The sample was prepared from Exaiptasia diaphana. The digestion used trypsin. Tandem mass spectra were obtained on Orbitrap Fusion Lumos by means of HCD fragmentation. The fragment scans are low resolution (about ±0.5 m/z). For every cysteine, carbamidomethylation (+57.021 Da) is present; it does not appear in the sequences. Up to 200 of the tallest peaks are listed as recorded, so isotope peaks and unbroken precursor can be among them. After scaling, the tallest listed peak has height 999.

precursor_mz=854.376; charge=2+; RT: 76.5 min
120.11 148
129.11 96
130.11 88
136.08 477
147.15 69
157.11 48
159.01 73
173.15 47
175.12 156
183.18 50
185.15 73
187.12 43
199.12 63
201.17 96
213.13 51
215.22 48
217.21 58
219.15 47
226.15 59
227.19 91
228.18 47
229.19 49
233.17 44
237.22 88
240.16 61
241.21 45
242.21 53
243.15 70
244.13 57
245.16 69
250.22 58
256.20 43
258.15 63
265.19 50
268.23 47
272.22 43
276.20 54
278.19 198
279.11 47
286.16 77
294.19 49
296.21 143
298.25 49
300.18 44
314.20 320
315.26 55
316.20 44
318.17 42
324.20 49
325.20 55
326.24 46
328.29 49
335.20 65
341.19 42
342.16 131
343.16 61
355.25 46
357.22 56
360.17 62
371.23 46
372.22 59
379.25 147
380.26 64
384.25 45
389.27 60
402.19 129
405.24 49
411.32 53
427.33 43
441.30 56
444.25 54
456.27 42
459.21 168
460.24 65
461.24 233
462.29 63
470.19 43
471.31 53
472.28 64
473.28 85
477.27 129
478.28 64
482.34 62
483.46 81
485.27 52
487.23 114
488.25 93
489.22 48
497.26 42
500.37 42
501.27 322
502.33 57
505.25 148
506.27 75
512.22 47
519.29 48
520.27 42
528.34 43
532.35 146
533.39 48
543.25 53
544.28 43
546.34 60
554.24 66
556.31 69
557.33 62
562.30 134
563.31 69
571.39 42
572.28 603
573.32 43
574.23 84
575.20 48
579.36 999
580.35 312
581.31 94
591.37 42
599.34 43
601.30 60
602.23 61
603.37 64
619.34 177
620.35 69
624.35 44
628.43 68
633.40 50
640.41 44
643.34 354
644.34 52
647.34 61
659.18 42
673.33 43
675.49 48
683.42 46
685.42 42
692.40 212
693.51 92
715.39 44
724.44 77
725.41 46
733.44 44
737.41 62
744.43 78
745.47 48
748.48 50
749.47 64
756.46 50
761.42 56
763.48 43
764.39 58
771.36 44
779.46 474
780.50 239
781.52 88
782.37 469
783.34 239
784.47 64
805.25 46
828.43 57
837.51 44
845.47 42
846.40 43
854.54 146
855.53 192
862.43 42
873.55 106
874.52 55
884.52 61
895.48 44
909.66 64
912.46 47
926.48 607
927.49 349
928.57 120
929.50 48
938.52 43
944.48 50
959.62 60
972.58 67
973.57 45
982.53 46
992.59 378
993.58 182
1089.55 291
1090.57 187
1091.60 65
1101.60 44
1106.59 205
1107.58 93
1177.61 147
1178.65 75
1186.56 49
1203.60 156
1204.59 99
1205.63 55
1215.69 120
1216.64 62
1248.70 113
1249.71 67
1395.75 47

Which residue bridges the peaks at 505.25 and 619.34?
Measured gap 114.09 versus residue mass 114.04: a match to asparagine (N).

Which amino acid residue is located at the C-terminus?
It is arginine (R).

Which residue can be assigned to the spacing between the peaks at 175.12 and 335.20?
The two peaks differ by 160.08; this matches cysteine (C) with carbamidomethylation, residue mass 160.03.

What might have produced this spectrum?
(-17.03)-QETYNYFSLPFCR
Assignment confidence: high, 99%

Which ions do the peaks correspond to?
y(1)	175.12
y(2)	335.20
y(3)	482.34
y(4)	579.36
y(5)	692.40
y(6)	779.46
y(7)	926.48
y(8)	1089.55
y(9)	1203.60
b(3)	342.16
b(4)	505.25
b(5)	619.34
b(6)	782.37
y(2)-NH3	318.17
y(4)-NH3	562.30
y(6)-H2O	761.42
y(9)-NH3	1186.56
b(3)-H2O	324.20
b(3)-NH3	325.20
b(4)-H2O	487.23
b(5)-H2O	601.30
b(5)-NH3	602.23
a(2)	213.13
a(3)	314.20
a(4)	477.27
imm(F)	120.11
imm(Y)	136.08
y(4) 13C	580.35
b(5) 13C	620.35
y(5) 13C	693.51
y(6) 13C	780.50
b(6) 13C	783.34
y(7) 13C	927.49
y(8) 13C	1090.57
y(9) 13C	1204.59

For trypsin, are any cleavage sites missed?
None were missed.

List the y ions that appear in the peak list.
y1, y2, y3, y4, y5, y6, y7, y8 and y9.

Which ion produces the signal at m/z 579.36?
m/z 579.36 represents y(4), namely the last 4 residues (PFCR), charge 1+.

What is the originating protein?
Transmembrane 9 superfamily member (A0A913XUJ0), residues 49 to 61.